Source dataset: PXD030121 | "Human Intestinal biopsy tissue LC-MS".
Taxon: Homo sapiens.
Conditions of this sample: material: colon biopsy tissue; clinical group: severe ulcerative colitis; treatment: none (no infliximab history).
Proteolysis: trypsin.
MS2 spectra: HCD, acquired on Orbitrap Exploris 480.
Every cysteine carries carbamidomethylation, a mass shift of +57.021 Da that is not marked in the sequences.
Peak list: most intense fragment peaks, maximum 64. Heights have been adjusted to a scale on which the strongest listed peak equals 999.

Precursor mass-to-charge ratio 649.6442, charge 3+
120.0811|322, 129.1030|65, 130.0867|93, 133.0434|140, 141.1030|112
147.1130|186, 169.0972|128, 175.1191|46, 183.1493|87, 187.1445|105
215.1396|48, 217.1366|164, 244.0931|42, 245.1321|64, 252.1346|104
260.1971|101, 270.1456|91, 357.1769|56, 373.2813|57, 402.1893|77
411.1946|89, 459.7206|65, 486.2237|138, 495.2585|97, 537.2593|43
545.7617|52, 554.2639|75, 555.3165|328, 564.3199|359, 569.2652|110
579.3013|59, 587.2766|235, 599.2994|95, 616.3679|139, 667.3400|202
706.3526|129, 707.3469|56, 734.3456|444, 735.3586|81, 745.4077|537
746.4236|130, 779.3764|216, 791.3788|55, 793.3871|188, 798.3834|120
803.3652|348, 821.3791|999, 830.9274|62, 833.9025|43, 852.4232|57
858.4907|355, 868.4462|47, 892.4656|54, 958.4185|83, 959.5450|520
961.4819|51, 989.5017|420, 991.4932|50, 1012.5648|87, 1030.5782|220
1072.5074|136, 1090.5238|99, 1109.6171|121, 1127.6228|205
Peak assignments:
147.11 → y1 +K
260.20 → y2 +L
779.38 → y6
892.47 → y7 +I
989.50 → y8 +P
495.26 → y8²⁺
554.26 → b5
667.34 → b6 +L
798.38 → b7 +M
958.42 → b8 +C
129.10 → y1-H2O
130.09 → y1-NH3
133.04 → imm(C(cam))
Leading candidate: SLHSELMCPICLDMLK, 0.99
Elemental formula: C82H139N21O25S4; Error: -1.3 ppm; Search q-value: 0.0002; Residues the ladder does not order: S1-E5, C11-M14
Another precursor seems to contribute: DRDVTFSPATIENELIK/3 at m/z 650.01, with y3 373.28, b5 587.28, y5 616.37, b6 734.35, y6 745.41, b7 821.38, y7 858.49, y8 959.55, y9 1030.58, b10 1090.52